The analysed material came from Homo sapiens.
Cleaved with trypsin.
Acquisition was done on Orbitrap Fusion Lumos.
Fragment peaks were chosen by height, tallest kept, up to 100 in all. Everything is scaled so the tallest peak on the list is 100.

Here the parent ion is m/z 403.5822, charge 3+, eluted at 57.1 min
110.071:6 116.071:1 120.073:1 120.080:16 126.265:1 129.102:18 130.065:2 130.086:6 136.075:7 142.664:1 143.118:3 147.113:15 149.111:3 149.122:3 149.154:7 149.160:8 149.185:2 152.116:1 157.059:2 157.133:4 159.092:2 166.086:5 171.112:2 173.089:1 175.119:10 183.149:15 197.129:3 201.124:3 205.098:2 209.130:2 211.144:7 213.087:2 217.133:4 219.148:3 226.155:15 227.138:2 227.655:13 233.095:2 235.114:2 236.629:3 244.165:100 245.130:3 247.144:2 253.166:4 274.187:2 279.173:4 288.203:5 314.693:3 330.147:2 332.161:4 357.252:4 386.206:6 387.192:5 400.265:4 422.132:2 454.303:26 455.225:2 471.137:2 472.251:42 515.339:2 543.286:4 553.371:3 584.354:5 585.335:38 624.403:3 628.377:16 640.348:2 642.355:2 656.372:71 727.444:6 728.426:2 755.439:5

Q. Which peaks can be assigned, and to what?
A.
y1: 147.11
y2: 244.17
y3: 357.25
y4: 454.30
y4++: 227.66
y5: 553.37
y6: 624.40
b4: 472.25
b4++: 236.63
b5: 585.34
b6: 656.37
b7: 755.44
y1-H2O: 129.10
y1-NH3: 130.09
y2-H2O: 226.16
y2-NH3: 227.14
b2-NH3: 253.17
b4-NH3: 455.23
a6: 628.38
a7: 727.44
internal-AV-CO: 143.12
internal-AV: 171.11
internal-PI-CO: 183.15
internal-VP: 197.13
internal-PI: 211.14

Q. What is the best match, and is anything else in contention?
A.
1) LRSDIAVPIPK | 99%

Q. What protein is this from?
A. Quinone oxidoreductase (CRYZ, Q08257), residues 24 to 34.